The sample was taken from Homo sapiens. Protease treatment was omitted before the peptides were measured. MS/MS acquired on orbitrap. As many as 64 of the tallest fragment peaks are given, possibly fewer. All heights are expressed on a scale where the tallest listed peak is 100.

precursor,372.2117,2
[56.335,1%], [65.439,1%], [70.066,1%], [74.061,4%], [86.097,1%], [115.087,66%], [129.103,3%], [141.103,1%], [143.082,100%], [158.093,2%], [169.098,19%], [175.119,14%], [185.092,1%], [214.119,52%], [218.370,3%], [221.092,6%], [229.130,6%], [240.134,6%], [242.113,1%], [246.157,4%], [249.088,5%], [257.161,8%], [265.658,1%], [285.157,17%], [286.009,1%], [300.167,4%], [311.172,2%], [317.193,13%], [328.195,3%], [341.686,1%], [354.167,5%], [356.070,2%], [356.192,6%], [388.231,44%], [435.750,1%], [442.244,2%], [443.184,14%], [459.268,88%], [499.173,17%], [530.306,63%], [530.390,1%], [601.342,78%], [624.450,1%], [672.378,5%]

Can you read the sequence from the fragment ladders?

Precursor at m/z 372.2117 and 2+, hence neutral mass 742.409 Da.

From the C-terminus, the y series, with water plus one proton (19.018) as its origin:
y1 175.119: +156.101 = R
y2 246.157: +71.038 = A
y3 317.193: +71.036 = A
y4 388.231: +71.038 = A
y5 459.268: +71.037 = A
y6 530.306: +71.038 = A
y7 601.342: +71.036 = A
y8 672.378: +71.036 = A
From the final y ion to the whole peptide (MH+): 71.04 = A

Here is the b series, read from the N-terminus and starting from a proton (1.007):
b2 143.082: +142.075 = perhaps A + A
b3 214.119: +71.037 = A
b4 285.157: +71.038 = A
b5 356.192: +71.035 = A

The match is the peptide AAAAAAAAR. Its calculated mass is 742.409 Da.

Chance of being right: 99%
Ions assigned: 175.12 = y1; 246.16 = y2; 317.19 = y3; 388.23 = y4; 459.27 = y5; 530.31 = y6; 265.66 = y6++; 601.34 = y7; 672.38 = y8; 143.08 = b2; 214.12 = b3; 285.16 = b4; 356.19 = b5; 158.09 = y1-NH3; 229.13 = y2-NH3; 300.17 = y3-NH3; 442.24 = y5-NH3; 115.09 = a2; 257.16 = a4